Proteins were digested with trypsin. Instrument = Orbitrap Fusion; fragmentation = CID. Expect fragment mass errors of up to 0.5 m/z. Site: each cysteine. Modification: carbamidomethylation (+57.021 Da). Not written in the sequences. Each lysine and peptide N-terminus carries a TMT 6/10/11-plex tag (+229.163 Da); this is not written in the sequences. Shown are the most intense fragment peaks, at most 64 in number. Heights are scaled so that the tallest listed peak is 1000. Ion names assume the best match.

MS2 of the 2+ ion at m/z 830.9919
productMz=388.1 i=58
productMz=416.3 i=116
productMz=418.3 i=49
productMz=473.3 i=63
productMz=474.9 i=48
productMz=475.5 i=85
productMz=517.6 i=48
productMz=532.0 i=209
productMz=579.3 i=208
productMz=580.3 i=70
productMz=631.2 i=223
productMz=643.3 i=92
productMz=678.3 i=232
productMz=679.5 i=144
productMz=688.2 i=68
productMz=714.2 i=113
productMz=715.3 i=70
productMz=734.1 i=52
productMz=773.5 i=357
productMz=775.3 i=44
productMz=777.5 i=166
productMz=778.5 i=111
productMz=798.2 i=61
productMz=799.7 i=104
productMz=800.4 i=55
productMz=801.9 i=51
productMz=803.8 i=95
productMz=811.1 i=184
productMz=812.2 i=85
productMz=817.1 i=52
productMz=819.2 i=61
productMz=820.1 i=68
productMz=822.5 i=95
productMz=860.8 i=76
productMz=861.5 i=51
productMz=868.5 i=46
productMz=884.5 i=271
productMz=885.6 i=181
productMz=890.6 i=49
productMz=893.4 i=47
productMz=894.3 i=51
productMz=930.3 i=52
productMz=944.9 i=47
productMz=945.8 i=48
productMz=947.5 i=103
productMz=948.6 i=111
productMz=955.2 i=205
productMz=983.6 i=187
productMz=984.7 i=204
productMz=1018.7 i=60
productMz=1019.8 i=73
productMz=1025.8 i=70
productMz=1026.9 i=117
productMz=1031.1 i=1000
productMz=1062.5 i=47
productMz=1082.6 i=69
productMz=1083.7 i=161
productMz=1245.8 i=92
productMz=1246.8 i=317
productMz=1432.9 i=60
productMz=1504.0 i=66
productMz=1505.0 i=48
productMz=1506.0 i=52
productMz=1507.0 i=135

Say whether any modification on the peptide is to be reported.
The answer is no.

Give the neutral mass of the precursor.
In daltons, 1659.969, from (m/z − 1.00728) × 2.

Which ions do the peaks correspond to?
643.3 y6; 714.2 y7 +A; 884.5 y9 +GL; 983.6 y10 +V; 1082.6 y11 +V; 1245.8 y12 +Y; 416.3 b1 +W; 579.3 b2 +Y; 678.3 b3 +V; 777.5 b4 +V; 947.5 b6 +GL; 1018.7 b7 +A; 388.1 a1; 580.3 b2+i; 885.6 y9+i

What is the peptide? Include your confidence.
WYVVGLAGNAILR
Certainty: near certain, 99%

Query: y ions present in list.
y6, y7, y9, y10, y11 and y12.